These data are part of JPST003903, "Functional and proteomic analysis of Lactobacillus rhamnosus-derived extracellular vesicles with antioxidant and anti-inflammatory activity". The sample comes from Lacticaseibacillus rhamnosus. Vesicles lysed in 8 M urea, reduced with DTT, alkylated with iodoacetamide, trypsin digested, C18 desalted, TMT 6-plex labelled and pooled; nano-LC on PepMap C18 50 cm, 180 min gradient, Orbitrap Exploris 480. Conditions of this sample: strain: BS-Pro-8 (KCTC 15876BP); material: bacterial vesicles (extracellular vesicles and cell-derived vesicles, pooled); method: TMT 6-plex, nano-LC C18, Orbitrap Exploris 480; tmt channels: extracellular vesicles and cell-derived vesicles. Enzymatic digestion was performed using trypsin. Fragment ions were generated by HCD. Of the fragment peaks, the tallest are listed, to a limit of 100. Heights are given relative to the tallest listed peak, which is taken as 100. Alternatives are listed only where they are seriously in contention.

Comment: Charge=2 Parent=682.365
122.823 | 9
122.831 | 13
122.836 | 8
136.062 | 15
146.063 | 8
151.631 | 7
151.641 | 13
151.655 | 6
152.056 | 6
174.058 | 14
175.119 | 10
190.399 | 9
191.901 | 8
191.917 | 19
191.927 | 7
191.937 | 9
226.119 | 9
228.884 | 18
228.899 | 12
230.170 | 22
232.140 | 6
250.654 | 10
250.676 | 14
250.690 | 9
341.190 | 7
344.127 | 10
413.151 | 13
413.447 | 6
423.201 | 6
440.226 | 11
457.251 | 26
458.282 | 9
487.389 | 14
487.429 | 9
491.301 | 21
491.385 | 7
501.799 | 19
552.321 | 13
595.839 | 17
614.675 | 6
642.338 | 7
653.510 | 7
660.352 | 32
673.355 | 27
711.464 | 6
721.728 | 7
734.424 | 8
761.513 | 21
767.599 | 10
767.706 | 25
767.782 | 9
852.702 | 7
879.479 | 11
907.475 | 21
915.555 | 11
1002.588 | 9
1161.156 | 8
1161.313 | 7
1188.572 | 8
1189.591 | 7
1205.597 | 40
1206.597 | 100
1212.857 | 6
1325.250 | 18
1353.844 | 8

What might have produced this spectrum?
[+42.0106]-MSTSTK[+229.1629]PQGR (confidence 0.99)

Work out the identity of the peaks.
673.355 (parent-H2O^2) | 457.251 (y_4) | 230.170 (cleaved tag) | 907.475 (b_6) | 501.799 (y_7^2) | 595.839 (y_9^2) | 174.058 (b_1) | 552.321 (y_8^2) | 915.555 (y_6) | 440.226 (y_4-NH3) | 879.479 (a_6) | 344.127 (b_3-H2O) | 175.119 (y_1) | 1002.588 (y_7) | 458.282 (y_6^2) | 146.063 (a_1) | 232.140 (y_2)

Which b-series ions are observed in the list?
b1 and b6.

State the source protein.
MFS transporter (BWR10_00970, A0AAC9M0C4), residues 1 to 10 (other genes whose proteins hold it: 2).

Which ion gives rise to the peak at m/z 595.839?
m/z 595.839 corresponds to y_9^2, i.e. the last 9 residues (STSTKPQGR), charge 2+.

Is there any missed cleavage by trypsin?
It has none.